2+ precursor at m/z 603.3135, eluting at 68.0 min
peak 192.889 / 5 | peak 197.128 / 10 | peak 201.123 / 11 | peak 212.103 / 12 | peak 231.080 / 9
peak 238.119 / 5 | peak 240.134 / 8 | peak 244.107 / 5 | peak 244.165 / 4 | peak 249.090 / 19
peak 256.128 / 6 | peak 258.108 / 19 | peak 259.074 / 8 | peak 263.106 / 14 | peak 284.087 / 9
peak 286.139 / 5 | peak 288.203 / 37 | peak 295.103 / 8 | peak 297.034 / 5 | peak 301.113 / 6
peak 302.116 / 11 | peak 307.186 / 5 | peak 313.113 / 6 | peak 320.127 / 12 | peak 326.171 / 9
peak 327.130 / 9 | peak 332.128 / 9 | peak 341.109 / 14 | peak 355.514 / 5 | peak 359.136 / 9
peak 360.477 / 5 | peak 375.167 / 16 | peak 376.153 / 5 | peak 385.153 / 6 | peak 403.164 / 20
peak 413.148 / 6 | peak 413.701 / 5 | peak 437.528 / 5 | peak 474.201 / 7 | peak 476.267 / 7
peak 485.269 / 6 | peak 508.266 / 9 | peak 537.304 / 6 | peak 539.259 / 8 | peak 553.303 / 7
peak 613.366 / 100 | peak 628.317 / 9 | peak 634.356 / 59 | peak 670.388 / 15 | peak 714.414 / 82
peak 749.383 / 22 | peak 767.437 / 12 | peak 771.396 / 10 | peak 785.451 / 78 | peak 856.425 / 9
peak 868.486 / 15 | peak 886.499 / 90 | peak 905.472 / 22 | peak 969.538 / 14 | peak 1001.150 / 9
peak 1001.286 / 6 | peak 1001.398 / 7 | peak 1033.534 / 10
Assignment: ATM(ox)TATPVELR - confident, 99%
Precursor mass error: +0.2 ppm
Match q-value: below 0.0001
Protein: Outer membrane lipoprotein BamD-like domain-containing protein (CT0017, Q8KGF1)
Position in protein: 108-118
Species: Chlorobaculum tepidum
Peaks accounted for:
internal-PV	197.13
internal-TM(ox)-18	231.08
internal-TM(ox)	249.09
b3-64	256.13
y2	288.20
b3-18	302.12
y5^2+	307.19
b3	320.13
internal-PVE	326.17
b4-18	403.16
b5-18	474.20
y9-18^2+	508.27
y5	613.37
y6	714.41
y7-18	767.44
y7	785.45
y8-18	868.49
y8	886.50
y9-64	969.54
y9	1033.53

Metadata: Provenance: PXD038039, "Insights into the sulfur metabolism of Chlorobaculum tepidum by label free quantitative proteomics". Organism: Chlorobaculum tepidum TLS. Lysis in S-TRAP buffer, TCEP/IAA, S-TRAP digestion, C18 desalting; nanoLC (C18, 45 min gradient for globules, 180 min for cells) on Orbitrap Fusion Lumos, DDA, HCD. The sample: material: whole cell lysate; time: 20 hours post incubation. Proteins were digested with trypsin. Fragment ions were generated by HCD.